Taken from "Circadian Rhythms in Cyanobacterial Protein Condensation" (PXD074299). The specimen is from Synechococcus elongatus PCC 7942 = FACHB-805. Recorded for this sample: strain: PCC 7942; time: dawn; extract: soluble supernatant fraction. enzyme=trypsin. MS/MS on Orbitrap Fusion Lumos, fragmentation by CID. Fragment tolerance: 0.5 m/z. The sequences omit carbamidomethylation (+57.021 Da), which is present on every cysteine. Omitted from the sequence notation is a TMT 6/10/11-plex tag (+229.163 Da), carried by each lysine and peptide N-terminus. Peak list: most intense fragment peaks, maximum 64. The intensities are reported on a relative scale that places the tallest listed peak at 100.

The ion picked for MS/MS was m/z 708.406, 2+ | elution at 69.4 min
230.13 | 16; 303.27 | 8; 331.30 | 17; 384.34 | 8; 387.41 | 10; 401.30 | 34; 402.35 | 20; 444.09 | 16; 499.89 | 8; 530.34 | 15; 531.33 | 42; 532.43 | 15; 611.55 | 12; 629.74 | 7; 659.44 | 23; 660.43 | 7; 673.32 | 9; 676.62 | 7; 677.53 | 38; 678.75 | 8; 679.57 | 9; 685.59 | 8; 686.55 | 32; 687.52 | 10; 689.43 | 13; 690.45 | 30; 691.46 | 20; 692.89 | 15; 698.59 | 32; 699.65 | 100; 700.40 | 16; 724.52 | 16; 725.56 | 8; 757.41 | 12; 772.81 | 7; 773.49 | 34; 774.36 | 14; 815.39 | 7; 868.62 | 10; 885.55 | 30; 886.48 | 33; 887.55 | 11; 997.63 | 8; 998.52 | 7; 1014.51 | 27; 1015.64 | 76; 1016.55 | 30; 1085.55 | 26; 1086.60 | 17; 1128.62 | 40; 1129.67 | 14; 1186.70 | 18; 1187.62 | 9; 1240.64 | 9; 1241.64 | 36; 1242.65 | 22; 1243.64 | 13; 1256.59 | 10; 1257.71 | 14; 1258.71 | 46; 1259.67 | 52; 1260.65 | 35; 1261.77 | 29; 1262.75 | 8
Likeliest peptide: TAEQNLELLR
Estimated confidence: 0.99
Competing matches: none
Molecular formula: C58[13C]4H107N16[15N]O20 | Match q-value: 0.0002
Marked peaks: y3 = 401.30, y4 = 530.34, y6 = 757.41, y7 = 885.55, y8 = 1014.51, y9 = 1085.55, b1 = 331.30, b3 = 531.33, b4 = 659.44, b5 = 773.49, b6 = 886.48, b7 = 1015.64, b8 = 1128.62, b9 = 1241.64, a1 = 303.27, b2-H2O or y3-NH3 = 384.34, b6-H2O or y7-NH3 = 868.62, precursor-H2O++ = 699.65, b3 iso1 = 532.43, b4 iso1 = 660.43, b5 iso1 = 774.36, b6 iso1 = 887.55, b7 iso1 = 1016.55, y9 iso1 = 1086.60, b8 iso1 = 1129.67, b9 iso1 = 1242.65